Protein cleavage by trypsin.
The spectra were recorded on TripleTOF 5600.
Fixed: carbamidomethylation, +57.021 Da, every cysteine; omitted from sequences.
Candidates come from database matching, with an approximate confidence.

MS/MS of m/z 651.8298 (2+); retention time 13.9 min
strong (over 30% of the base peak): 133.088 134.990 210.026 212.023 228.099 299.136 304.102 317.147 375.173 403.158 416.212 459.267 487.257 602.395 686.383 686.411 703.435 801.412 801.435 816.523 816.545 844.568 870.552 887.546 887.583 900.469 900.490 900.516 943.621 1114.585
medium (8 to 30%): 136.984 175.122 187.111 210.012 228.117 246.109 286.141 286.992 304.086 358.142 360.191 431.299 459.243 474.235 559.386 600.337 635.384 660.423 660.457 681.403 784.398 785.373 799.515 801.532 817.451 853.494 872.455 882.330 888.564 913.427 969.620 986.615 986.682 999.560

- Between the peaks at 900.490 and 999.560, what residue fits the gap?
  The residue mass of valine (V) is 99.068, which matches the gap of 99.070.

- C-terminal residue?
  Residue: arginine (R).

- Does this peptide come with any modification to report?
  No, nothing to report.

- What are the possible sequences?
  GMDVVDNIVNAR
Confidence: very high

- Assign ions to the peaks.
  y1 (175.122) | b4 (403.158) | y4 (459.267) | y6 (686.383) | y7-NH3 (784.398) | y7 (801.412) | y8 (900.490) | y9 (999.560) | y10 (1114.585)